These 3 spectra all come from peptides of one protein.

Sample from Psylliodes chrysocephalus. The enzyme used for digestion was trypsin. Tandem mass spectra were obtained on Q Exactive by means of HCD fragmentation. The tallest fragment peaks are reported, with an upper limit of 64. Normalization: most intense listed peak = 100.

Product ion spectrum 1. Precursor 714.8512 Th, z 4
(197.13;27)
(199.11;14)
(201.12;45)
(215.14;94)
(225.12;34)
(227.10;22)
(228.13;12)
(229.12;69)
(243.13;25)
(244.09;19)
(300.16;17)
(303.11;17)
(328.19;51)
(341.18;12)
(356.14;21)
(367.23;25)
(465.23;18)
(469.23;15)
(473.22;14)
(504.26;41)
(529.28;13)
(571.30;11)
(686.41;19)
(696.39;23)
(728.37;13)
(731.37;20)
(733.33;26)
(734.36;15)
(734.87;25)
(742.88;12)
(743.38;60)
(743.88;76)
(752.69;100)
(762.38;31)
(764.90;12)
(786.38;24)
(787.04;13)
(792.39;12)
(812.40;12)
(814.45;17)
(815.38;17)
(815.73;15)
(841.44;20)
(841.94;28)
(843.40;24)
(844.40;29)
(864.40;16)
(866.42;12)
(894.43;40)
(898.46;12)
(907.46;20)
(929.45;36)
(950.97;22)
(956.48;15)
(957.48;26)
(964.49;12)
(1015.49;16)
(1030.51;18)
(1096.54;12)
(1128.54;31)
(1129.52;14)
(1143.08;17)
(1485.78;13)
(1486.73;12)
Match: ELGLSTPEELGFDKPELHVESVFHM(ox) - fairly confident
Ion assignments:
- 215.14: a2
- 225.12: b2-H2O
- 243.13: b2
- 300.16: b3
- 303.11: y2
- 341.18: internal DKP
- 356.14: internal PEE
- 469.23: internal PEEL
- 734.87: y12^2
- 752.69: y19^3
- 786.38: y20^3
- 792.39: y13^2
- 815.38: y21^3
- 864.40: y7
- 894.43: y15^2
- 950.97: y16^2
- 1015.49: y17^2
- 1096.54: y9-H2O
- 1128.54: y19^2

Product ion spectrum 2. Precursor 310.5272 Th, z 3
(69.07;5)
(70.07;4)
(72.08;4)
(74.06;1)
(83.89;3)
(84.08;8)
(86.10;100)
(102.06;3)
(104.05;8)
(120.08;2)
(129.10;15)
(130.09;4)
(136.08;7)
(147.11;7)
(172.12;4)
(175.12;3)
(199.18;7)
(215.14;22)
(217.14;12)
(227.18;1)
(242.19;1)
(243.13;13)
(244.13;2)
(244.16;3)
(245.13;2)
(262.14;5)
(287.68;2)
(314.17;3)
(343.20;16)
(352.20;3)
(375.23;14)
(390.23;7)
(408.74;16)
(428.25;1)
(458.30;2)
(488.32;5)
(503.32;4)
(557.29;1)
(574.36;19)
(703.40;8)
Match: ILEAIKDK - confident
Ion assignments:
- 74.06: y1^2
- 84.08: imm K-NH3
- 86.10: imm L/I
- 102.06: imm E
- 129.10: y1-H2O
- 130.09: y1-NH3
- 147.11: y1
- 199.18: a2
- 215.14: internal LE-CO
- 227.18: b2
- 242.19: internal IK
- 243.13: internal LE
- 262.14: y2
- 287.68: y5^2
- 314.17: internal LEA
- 343.20: y6-H2O^2
- 352.20: y6^2
- 390.23: y3
- 408.74: y7^2
- 428.25: internal AIKD
- 503.32: y4
- 574.36: y5
- 703.40: y6

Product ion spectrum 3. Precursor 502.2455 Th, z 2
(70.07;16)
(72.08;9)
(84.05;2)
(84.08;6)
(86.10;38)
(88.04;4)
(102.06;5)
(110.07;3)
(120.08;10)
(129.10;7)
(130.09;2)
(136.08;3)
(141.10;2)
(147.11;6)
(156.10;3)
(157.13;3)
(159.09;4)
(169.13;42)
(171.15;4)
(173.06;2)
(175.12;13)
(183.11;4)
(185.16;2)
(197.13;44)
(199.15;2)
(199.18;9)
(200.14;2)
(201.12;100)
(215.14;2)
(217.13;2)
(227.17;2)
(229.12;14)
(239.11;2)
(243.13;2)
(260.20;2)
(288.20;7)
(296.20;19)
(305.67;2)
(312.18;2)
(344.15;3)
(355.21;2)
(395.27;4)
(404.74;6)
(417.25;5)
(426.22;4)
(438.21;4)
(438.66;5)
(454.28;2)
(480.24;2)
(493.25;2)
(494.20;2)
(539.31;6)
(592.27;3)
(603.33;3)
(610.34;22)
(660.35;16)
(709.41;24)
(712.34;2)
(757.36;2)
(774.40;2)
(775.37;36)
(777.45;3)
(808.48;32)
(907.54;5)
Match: DIDGWEIR - confident
Ion assignments:
- 84.05: imm E-H2O
- 86.10: imm L/I
- 88.04: a1
- 102.06: imm E
- 159.09: imm W
- 173.06: internal DG
- 175.12: y1
- 201.12: a2
- 215.14: internal EI-CO
- 229.12: b2
- 243.13: internal EI
- 288.20: y2
- 344.15: b3
- 417.25: y3
- 603.33: y4
- 660.35: y5
- 757.36: y6-H2O
- 775.37: y6

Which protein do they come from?
Cytochrome c oxidase subunit 5A, mitochondrial (PSYICH_LOCUS12015, A0A9P0GJI6).

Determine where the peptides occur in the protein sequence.
DIDGWEIR (54-61), ILEAIKDK (98-105), ELGLSTPEELGFDKPELHVESVFHM (127-151).

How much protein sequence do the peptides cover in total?
Sequence coverage is 27% (41 of 151 residues).